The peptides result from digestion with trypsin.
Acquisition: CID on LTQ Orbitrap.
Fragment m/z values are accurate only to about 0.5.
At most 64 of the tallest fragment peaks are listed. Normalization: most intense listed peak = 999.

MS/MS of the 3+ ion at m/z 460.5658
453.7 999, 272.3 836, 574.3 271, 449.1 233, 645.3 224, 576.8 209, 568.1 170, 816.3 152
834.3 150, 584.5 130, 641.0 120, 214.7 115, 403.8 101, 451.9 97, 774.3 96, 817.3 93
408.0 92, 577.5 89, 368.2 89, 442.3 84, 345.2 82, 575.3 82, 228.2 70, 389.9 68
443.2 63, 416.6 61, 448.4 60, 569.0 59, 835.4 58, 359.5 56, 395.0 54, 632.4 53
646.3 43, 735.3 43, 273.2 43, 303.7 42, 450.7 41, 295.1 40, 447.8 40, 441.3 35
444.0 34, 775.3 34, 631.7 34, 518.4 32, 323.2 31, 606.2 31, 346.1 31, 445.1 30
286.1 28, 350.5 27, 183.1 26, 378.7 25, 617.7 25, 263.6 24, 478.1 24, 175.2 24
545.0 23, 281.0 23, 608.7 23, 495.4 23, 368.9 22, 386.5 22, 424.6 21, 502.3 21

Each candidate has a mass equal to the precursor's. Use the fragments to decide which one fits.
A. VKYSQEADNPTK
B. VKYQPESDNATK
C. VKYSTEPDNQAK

A, namely VKYSQEADNPTK.

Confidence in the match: firm, 99%
Ions assigned: 228.2 b2; 323.2 y6 2+; 345.2 y3; 368.2 b6 2+; 403.8 b7 2+; 442.3 y4-NH3; 451.9 y8 2+; 495.4 y9 2+; 574.3 y5; 575.3 y5 isotope; 576.8 y10 2+; 606.2 b5; 641.0 y11 2+; 645.3 y6; 646.3 y6 isotope; 735.3 b6; 774.3 y7; 775.3 y7 isotope